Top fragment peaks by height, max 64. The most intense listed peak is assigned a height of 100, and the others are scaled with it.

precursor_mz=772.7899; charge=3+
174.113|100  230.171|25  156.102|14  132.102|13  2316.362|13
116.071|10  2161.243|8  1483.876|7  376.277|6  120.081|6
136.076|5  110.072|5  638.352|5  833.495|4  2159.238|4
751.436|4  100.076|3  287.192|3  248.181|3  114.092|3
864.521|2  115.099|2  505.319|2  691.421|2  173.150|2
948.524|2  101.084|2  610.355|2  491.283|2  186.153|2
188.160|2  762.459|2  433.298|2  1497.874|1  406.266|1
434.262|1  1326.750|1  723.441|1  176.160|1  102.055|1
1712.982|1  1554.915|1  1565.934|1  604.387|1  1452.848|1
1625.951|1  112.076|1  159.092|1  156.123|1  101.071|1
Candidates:
#1 (+229.16)-GFGFILFK(+229.16)DAASVEK(+229.16) (prob. 0.99)
PTMs: a TMT 6/10/11-plex tag on the N-terminus, a TMT 6/10/11-plex tag on K8 and a TMT 6/10/11-plex tag on K15 | Chemical formula: C102[13C]12H177N20[15N]3O27 | Calculated monoisotopic mass: 2315.3498 Da | Precursor mass error: -0.8 ppm | Explained intensity: 35% | Backbone bonds with an ion: 13 of 14
What each peak is: y1 = 376.277, y2 = 505.319, y3 = 604.387, y4 = 691.421, y5 = 762.459, y6 = 833.495, y7 = 948.524, y9 = 1452.848, y10 = 1565.934, b1 = 287.192, b2 = 434.262, b3 = 491.283, b4 = 638.352, b5 = 751.436, b6 = 864.521, b9 = 1483.876, b10 = 1554.915, b11 = 1625.951, b12 = 1712.982, a2 = 406.266, a4 = 610.355, a5 = 723.441, prec = 2316.362, E immonium = 102.055, F immonium = 120.081, whole tag = 230.171

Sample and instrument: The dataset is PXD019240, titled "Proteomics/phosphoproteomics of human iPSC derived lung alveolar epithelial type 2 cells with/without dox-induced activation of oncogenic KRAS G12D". Sample: Homo sapiens. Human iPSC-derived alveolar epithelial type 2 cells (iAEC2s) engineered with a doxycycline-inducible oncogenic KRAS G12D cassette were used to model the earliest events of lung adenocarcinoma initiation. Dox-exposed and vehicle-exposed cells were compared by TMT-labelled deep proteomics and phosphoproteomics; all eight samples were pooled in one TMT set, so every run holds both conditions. Sample conditions: strain: iPSC line with NKX2-1 GFP and SFTPC tdTomato reporters; material: iPSC-derived alveolar epithelial type 2 cells; genotype: doxycycline-inducible KRAS G12D in AAVS1; extract: whole proteome; tmt mix: doxycycline vs vehicle. Enzyme used for proteolysis: trypsin. MS used: Q Exactive HF-X. Fragment peaks have been charge-reduced to 1+ wherever their charge could be determined.